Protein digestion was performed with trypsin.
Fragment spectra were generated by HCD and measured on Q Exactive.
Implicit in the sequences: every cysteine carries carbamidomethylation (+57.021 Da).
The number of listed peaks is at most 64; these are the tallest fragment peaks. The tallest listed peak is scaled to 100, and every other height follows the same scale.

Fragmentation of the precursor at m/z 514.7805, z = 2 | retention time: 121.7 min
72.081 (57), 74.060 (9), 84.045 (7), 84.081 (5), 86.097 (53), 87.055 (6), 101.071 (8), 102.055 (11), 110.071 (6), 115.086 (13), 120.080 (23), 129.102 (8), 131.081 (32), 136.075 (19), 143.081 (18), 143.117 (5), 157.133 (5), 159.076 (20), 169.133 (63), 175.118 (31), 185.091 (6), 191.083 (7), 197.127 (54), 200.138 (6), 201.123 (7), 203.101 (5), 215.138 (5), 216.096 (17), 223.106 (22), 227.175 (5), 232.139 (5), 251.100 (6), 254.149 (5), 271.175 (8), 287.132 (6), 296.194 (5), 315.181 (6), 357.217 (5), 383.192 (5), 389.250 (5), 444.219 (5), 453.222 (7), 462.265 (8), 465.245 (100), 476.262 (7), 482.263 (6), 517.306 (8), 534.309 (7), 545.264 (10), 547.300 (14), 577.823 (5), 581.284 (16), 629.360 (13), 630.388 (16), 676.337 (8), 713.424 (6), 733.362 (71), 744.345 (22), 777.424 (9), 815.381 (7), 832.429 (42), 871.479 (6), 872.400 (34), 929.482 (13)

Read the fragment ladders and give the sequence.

The 2+ precursor ion, m/z 514.7805, has neutral mass 1027.546 Da.

In the y series, reading runs from the C-terminus and begins at water plus a proton (19.018):
y1 175.118: +156.100 = R
y2 232.139: +57.021 = G
y4 476.262: +244.123 = a mass that would fit F + P, or L/I + M
y5 547.300: +71.038 = A
y6 676.337: +129.037 = E
y7 733.362: +57.025 = G
y8 832.429: +99.067 = V
y9 929.482: +97.053 = P
Step from the final y ion to the whole peptide (MH+): 99.07 = V

Here is the b series, read from the N-terminus and starting from a proton (1.007):
b2 197.127: +196.120 = a mass that would fit P + V
b3 296.194: +99.067 = V
b ion 482.263: +186.069 = a mass that would fit W, or A + D, or E + G

Result: VPVGEA(244.123 Da)GR, incomplete where a mass is shown.

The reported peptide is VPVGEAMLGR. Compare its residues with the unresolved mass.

The gap of 244.123 is ML, calculated 244.125.
Peptide mass: 1027.548 Da (calculated).

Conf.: 0.99
Peaks accounted for:
| m/z | ion |
|---|---|
| 175.118 | y1 |
| 232.139 | y2 |
| 476.262 | y4 |
| 547.300 | y5 |
| 676.337 | y6 |
| 733.362 | y7 |
| 832.429 | y8 |
| 929.482 | y9 |
| 465.245 | y9^2 |
| 197.127 | b2 |
| 296.194 | b3 |
| 482.263 | b5 |
| 169.133 | a2 |
| 254.149 | PVG internal |
| 383.192 | PVGE internal |
| 72.081 | immonium V |
| 84.045 | immonium E-18 |
| 86.097 | immonium L/I |
| 102.055 | immonium E |